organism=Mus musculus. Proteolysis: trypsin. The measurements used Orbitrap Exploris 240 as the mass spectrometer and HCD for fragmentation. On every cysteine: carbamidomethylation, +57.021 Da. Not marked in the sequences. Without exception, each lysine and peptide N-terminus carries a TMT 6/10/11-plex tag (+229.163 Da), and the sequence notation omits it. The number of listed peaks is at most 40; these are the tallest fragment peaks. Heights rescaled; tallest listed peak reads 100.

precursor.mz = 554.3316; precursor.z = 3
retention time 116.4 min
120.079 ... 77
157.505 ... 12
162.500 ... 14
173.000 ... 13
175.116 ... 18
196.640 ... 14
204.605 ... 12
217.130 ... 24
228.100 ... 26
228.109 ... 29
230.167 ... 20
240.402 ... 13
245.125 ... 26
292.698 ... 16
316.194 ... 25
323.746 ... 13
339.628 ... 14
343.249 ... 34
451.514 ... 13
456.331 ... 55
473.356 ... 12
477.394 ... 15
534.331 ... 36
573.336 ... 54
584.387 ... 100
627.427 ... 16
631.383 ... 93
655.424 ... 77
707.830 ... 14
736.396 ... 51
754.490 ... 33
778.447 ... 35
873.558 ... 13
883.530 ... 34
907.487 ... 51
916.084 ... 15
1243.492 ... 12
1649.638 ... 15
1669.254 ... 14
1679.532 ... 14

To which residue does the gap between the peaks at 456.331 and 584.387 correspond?
The step is 128.056; glutamine (Q) has residue mass 128.059 and matches it.

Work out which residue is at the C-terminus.
Arginine, written R.

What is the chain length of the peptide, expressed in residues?
It has 12 residues.

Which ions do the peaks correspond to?
175.116 y1 +R, 534.331 y4 +FLV, 631.383 y5 +P, 316.194 y5²⁺, 778.447 y6 +F, 907.487 y7 +E, 343.249 b1 +I, 456.331 b2 +L, 584.387 b3 +Q, 655.424 b4 +A, 754.490 b5 +V, 883.530 b6 +E, 627.427 a4, 217.130 FP-CO internal, 245.125 FP internal, 120.079 immonium F, 230.167 intact tag

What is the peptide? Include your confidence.
ILQAVEFPFLVR (very high, 99%)

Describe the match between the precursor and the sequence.
Calculation gives m/z 554.3378, hence an error of -11.1 ppm.